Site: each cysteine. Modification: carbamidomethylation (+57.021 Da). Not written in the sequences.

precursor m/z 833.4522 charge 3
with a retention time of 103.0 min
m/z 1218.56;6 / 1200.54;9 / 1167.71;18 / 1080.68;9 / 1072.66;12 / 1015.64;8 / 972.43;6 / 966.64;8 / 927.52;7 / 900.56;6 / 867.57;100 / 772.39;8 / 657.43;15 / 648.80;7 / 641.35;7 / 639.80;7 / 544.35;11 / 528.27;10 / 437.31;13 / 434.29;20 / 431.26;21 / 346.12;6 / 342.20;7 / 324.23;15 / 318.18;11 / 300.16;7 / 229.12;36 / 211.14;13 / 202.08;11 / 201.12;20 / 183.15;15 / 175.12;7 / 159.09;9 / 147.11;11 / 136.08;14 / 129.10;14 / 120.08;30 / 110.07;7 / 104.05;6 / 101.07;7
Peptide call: VELN[Deamidated]ALMTDETISNVPILILGNK (0.99)
Modifications: deamidation on N4; Calculated monoisotopic mass: 2497.3349 Da; Neutral mass: 2497.335 Da
Fragment matches: y8 = 867.57; b2 = 229.12; y4 = 431.26; y8(2+) = 434.29; a2 = 201.12; y11 = 1167.71; y6 = 657.43; internal PIL = 324.23; internal PI-CO = 183.15; y1-H2O = 129.10; internal PI = 211.14; internal PILI = 437.31; y5 = 544.35; y3 = 318.18; internal SN = 202.08; y1 = 147.11; b5 = 528.27; y10 = 1080.68; b11-H2O = 1200.54; y9 = 966.64; b7 = 772.39; b6 = 641.35; b3 = 342.20; internal LN[Deamidated]A = 300.16; Imm-M = 104.05; internal TDE = 346.12; b11 = 1218.56

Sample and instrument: The analysed material came from Homo sapiens. Experimental condition: material: kidney tissue; method: LC-MS/MS, Q Exactive HF. Digestion enzyme: trypsin. MS/MS fragmentation: HCD.